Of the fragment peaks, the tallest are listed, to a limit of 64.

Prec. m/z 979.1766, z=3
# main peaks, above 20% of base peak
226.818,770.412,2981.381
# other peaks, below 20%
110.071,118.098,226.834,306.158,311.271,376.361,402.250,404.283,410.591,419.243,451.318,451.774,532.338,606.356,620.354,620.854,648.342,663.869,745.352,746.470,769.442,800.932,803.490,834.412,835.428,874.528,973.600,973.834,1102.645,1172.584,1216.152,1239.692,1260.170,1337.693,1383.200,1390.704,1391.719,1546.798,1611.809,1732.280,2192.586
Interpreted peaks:
ion	m/z
y7	834.412
b1 +[TMTpro]-V	404.283
b2 +Q	532.338
b4 +TL	746.470
b5 +G	803.490
b6 +A	874.528
b7 +V	973.600
b8 +E	1102.645
b9 +H	1239.692
b9++	620.354
b10++ +S	663.869
b22++	1337.693
y7-CH4SO	770.412
y11-CH4SO	1172.584
Imm-H	110.071
b9++ isotope	620.854
Candidates, best first:
1. [TMTpro]-VQTLGAVEHSPLYTSVDPLQSM[Oxidation]SR (90%)
Precursor mass error: -0.1 ppm | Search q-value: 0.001 | Precursor neutral mass: 2934.508 Da | Stretches of unproven order: T3-L4, P11-D17, P18-M22, S23-R24

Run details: The digestion used trypsin. For these measurements the instrument was Orbitrap Fusion Lumos.